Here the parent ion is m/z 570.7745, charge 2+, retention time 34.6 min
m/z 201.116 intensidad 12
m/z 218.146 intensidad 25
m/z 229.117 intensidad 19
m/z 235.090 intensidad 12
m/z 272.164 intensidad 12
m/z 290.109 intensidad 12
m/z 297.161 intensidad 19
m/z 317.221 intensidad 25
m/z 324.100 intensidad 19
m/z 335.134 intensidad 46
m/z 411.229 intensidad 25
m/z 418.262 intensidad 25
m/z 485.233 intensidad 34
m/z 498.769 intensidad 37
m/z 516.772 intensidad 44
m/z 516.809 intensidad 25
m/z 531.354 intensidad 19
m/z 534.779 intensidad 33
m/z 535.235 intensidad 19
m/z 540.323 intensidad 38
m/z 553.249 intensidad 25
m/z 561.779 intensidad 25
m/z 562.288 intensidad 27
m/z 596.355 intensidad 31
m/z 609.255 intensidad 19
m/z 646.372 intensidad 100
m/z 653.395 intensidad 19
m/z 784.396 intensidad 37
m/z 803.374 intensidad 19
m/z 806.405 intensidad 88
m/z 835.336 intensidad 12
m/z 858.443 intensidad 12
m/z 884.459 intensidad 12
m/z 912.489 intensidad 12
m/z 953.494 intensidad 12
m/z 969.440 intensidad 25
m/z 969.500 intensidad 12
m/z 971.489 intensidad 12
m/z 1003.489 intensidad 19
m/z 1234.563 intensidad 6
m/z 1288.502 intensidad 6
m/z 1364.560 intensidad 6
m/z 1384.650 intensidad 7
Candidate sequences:
1) GNYC[Carbamidomethyl]DITVAK: high, 99%
Calculated mass: 1139.5281 Da; Matched intensity: 35%; Bond coverage: 7 of 9; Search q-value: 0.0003; Precursor neutral mass: 1139.534 Da; Stretches of unproven order: G1-N2, A9-K10
Annotation:
y6: 646.372
y7: 806.405
b3: 335.134
y8++: 485.233
y2: 218.146
y3: 317.221
y4: 418.262
y5: 531.354

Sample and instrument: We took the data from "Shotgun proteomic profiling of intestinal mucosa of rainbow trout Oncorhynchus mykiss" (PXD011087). The sample originates from Oncorhynchus mykiss. The sample was digested using trypsin. What were the spectra measured on? TripleTOF 5600.